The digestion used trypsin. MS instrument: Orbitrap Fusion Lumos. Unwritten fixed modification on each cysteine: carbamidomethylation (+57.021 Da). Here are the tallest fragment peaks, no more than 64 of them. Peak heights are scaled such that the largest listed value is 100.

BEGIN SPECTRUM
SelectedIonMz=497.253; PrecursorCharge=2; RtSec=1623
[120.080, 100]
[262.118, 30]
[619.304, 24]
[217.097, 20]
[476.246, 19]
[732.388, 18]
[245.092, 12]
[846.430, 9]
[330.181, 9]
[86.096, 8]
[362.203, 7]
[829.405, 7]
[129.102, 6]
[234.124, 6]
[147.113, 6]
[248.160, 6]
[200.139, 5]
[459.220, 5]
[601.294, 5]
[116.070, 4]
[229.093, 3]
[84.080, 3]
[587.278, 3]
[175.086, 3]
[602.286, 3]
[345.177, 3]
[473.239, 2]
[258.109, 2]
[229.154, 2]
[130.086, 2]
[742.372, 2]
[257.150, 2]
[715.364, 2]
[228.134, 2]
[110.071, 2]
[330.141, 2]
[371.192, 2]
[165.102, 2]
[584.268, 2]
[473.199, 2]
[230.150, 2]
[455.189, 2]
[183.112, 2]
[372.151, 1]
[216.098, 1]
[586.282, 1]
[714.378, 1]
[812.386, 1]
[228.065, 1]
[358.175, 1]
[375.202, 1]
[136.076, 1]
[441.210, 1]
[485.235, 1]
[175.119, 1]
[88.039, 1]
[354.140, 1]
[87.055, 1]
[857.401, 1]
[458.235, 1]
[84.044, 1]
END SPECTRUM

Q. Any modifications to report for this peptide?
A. Yes, list methylation on E4.

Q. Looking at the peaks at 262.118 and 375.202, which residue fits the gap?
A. The gap comes to 113.084. The residue that fits is leucine or isoleucine (L/I), residue mass 113.084.

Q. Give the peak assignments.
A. 147.113: y1; 248.160: y2; 362.203: y3; 476.246: y4; 619.304: y5; 732.388: y6; 846.430: y7; 262.118: b2; 375.202: b3; 129.102: y1-H2O; 130.086: y1-NH3; 230.150: y2-H2O; 345.177: y3-NH3; 458.235: y4-H2O; 459.220: y4-NH3; 601.294: y5-H2O; 714.378: y6-H2O; 715.364: y6-NH3; 829.405: y7-NH3; 245.092: b2-NH3; 358.175: b3-NH3; 234.124: a2; 200.139: int NI-CO; 216.098: int NT; 228.134: int NI; 229.093: int NN; 229.154: int IE(+14.02)-CO; 257.150: int IE(+14.02); 258.109: int E(+14.02)N; 330.141: int NNT; 354.140: int E(+14.02)NN-H2O; 371.192: int NIE(+14.02); 372.151: int E(+14.02)NN; 473.199: int E(+14.02)NNT; 485.235: int NIE(+14.02)N; 84.080: immonium K-NH3; 86.096: immonium L/I; 87.055: immonium N; 120.080: immonium F

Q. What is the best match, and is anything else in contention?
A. FNIE(+14.02)NNTK [strong, 90%]

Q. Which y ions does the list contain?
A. y1, y2, y3, y4, y5, y6 and y7.

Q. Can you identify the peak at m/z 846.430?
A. The annotation at m/z 846.430 is y7, which stands for the last 7 residues (NIENNTK), charge 1+.

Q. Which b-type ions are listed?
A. b2 and b3.

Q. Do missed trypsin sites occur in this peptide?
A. Zero missed sites.